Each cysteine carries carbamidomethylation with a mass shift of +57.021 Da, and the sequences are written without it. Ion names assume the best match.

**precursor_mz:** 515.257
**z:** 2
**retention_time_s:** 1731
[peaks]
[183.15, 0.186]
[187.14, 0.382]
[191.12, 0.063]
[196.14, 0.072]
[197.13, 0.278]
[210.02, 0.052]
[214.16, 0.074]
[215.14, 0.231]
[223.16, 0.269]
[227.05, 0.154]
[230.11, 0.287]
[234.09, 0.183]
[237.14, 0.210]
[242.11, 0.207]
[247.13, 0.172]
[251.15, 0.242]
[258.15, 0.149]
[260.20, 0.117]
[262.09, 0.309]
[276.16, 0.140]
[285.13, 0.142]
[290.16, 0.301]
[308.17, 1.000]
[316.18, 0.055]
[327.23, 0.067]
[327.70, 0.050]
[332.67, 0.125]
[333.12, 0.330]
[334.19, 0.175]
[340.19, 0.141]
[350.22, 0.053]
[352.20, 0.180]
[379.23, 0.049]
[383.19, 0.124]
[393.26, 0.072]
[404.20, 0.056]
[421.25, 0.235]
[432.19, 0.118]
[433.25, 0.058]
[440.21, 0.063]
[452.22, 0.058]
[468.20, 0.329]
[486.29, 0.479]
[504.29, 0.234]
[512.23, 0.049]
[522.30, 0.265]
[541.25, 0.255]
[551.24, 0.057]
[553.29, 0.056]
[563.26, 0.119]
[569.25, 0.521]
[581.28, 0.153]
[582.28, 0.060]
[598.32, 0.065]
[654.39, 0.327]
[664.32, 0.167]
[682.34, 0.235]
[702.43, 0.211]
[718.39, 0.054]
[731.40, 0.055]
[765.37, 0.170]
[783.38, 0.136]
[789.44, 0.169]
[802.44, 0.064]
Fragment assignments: 247.13 (y2), 598.32 (y5), 262.09 (b2), 333.12 (b3), 432.19 (b4), 569.25 (b5), 285.13 (b5++), 682.34 (b6), 783.38 (b7), 551.24 (b5-H2O), 664.32 (b6-H2O), 332.67 (b6-H2O++), 765.37 (b7-H2O), 383.19 (b7-H2O++), 234.09 (a2), 404.20 (a4), 541.25 (a5), 308.17 (int. AVH), 334.19 (int. HIT-H2O), 350.22 (int. VHI), 352.20 (int. HIT), 421.25 (int. AVHI), 468.20 (int. CAVH)
Hits: {"TCAVHITLD": "confident, 98%"}
Molecular formula: C43H72N12O15S; Explained intensity: 45%; Cleavages seen: 6 of 8; From protein: E3 ubiquitin-protein ligase TRIM21 (TRIM21, P19474); Residues: 284-292; Organism: Homo sapiens; Precursor neutral mass: 1028.499 Da; Cleavage: one end was not made by the enzyme

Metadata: Digestion: trypsin. Recorded with HCD fragmentation (instrument: Q Exactive).